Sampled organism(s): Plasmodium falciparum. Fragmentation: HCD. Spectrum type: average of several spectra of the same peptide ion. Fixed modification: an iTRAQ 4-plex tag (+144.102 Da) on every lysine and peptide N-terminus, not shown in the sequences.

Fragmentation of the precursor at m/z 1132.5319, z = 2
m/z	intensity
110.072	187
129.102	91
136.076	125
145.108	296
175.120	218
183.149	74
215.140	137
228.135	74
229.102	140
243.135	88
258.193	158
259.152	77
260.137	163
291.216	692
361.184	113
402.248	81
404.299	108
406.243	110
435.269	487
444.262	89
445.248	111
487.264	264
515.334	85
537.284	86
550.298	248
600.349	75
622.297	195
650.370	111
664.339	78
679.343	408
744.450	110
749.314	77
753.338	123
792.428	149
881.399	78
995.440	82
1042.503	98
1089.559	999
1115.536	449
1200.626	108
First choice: DFTNMQNVQYNDLMDK
Match probability: 99%
Elemental formula: C91[13C]6H150N24[15N]2O32S2 | Monoisotopic mass: 2263.0493 Da | Explained intensity: 29% | Bond coverage: 10 of 15
Fragment annotation:
291.216 y1
406.243 y2
537.284 y3
650.370 y4
1042.503 y7
260.137 b1
622.297 b4
753.338 b5
881.399 b6
995.440 b7
136.076 immonium Y
145.108 tag ion